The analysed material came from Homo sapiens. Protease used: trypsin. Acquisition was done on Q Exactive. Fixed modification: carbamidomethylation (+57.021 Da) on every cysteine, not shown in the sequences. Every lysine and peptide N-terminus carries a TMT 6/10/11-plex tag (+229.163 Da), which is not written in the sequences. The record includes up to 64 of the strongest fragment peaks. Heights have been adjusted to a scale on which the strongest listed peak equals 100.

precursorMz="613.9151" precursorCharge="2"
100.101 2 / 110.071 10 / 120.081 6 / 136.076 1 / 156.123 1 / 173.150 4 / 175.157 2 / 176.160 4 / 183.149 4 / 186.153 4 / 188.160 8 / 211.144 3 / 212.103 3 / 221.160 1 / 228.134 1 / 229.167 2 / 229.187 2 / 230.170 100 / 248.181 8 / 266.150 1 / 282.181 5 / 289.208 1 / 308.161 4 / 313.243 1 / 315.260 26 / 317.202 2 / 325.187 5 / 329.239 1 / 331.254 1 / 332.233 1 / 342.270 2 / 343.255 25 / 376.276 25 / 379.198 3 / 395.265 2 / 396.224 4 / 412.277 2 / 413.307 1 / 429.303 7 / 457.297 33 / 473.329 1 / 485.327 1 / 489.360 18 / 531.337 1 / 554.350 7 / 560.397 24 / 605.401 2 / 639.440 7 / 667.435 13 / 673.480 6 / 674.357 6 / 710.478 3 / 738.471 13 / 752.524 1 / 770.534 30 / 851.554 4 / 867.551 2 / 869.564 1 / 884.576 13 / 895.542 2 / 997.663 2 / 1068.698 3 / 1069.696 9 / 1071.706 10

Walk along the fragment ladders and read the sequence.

A neutral mass of 1225.816 Da follows from the precursor at m/z 613.9151 with charge 2+.

y series, read from the C-terminus, starting from water plus a proton (19.018):
y1 376.276: +357.258 = K(+229.16)
y2 489.360: +113.084 = L/I
y3 560.397: +71.037 = A
y4 673.480: +113.083 = L/I
y5 770.534: +97.054 = P
y6 884.576: +114.042 = N
Last y -> MH+ (whole peptide): 342.25 = L/I with the terminal +229.16

Reading from the N-terminal end, the b series starts at a proton (1.007):
b1 343.255: +342.248 = L/I with the terminal +229.16
b2 457.297: +114.042 = N
b3 554.350: +97.053 = P
b4 667.435: +113.085 = L/I
b5 738.471: +71.036 = A
b6 851.554: +113.083 = L/I
Taking water and the last b ion from MH+ leaves 357.26 = K(+229.16)

The spectrum matches INPLALK, whose calculated mass is 1225.816 Da. The ladders do not distinguish L from I.

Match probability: 99%
Peak identities:
- internal-PL-28, 183.149
- internal-PL, 211.144
- internal-NP, 212.103
- cleaved tag, 230.170
- internal-PLA, 282.181
- a1, 315.260
- internal-NPL, 325.187
- b1, 343.255
- y1, 376.276
- internal-PLAL, 395.265
- internal-NPLA, 396.224
- a2, 429.303
- b2, 457.297
- y2, 489.360
- b3, 554.350
- y3, 560.397
- precursor-17^2, 605.401
- a4, 639.440
- b4, 667.435
- y4, 673.480
- a5, 710.478
- b5, 738.471
- y5, 770.534
- b6, 851.554
- y6-17, 867.551
- y6, 884.576